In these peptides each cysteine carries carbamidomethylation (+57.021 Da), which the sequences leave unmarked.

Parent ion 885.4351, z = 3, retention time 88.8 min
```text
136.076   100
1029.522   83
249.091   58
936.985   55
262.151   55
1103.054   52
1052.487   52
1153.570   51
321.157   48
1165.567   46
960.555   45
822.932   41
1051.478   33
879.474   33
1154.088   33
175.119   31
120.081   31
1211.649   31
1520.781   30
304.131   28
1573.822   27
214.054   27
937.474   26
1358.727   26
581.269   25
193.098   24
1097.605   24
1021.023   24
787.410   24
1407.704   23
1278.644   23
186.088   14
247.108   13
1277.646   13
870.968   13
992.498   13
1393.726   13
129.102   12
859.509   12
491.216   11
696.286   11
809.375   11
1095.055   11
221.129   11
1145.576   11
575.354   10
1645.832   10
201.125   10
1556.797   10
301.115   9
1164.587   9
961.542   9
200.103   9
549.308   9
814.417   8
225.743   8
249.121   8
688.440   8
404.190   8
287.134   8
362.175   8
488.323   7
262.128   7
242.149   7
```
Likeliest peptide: GAGYTFGQDIASQFNHTNGLSLISR - 99%
PTMs: none
Calculated mass: 2653.2885 Da
Precursor mass error: -1.9 ppm
Share of listed intensity explained: 56%
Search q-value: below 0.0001
From protein: Serine/threonine-protein phosphatase (PP2Ac1, A0A3Q7H5C1)
Protein positions: 212-236
Protein's organism: Solanum lycopersicum
Order not shown by the fragments: G1-G3, G7-Q8, S12-Q13, N18-G19
Fragment ions: y1 at 175.12 | y2 at 262.15 | y4 at 488.32 | y5 at 575.35 | y6 at 688.44 | y8 at 859.51 | y9 at 960.56 | y10 at 1097.61 | y10++ at 549.31 | y11 at 1211.65 | y12 at 1358.73 | y14 at 1573.82 | y14++ at 787.41 | y15++ at 822.93 | y16++ at 879.47 | y17++ at 936.99 | y19++ at 1029.52 | y20++ at 1103.05 | y21++ at 1153.57 | b3 at 186.09 | y14-NH3 at 1556.80 | y15-NH3++ at 814.42 | y16-NH3++ at 870.97 | y18-NH3++ at 992.50 | y19-NH3++ at 1021.02 | internal LS at 201.13 | internal ASQ at 287.13 | internal GQD at 301.12 | imm F at 120.08 | imm Y at 136.08

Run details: Material from Solanum lycopersicum was analysed. Recorded for this sample: strain: Micro-Tom; material: stamens from 10 mm floral buds. Peptides were produced with trypsin as the protease. What were the spectra measured on? Q Exactive.